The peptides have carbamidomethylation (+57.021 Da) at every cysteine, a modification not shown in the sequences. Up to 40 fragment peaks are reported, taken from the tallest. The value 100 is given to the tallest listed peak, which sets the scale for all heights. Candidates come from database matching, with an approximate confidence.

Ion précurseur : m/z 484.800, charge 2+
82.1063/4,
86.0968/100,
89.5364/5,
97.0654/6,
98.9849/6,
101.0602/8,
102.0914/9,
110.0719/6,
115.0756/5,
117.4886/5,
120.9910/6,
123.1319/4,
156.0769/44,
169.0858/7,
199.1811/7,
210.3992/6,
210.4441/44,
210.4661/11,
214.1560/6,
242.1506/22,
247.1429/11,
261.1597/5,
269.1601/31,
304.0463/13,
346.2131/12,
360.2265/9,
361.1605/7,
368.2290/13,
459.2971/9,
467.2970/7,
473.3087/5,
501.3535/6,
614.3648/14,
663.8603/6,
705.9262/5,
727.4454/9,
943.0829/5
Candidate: AGILFVVLH (prob. 0.99)
Modifications: none
Calculated mass: 967.5855 Da
Share of listed intensity explained: 64%
Bonds covered: 6 of 8
From protein: Transmembrane protein (TGME49_299780, S8G1N9)
Protein positions: 537-545
Protein's organism: Toxoplasma gondii
Neutral mass: 967.585 Da
Stretches of unproven order: A1-I3
Fragment matches: y1 156.0769 | y2 269.1601 | y3 368.2290 | y4 467.2970 | y5 614.3648 | y6 727.4454 | b3 242.1506 | a3 214.1560 | int FV 247.1429 | int LF 261.1597 | int FVV 346.2131 | int LFV 360.2265 | int LFVV 459.2971 | int ILFV 473.3087 | Imm-L/I 86.0968 | Imm-H 110.0719

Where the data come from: Species of origin: Toxoplasma gondii. Parasite lysates immunoprecipitated with anti-Ty or anti-myc on protein A beads; iST kit (IP) or urea/trypsin in-solution digestion (input); nanoLC C18 90 min gradient, Q Exactive HF, data-dependent HCD. Proteolytic enzyme: trypsin. Run on Q Exactive HF.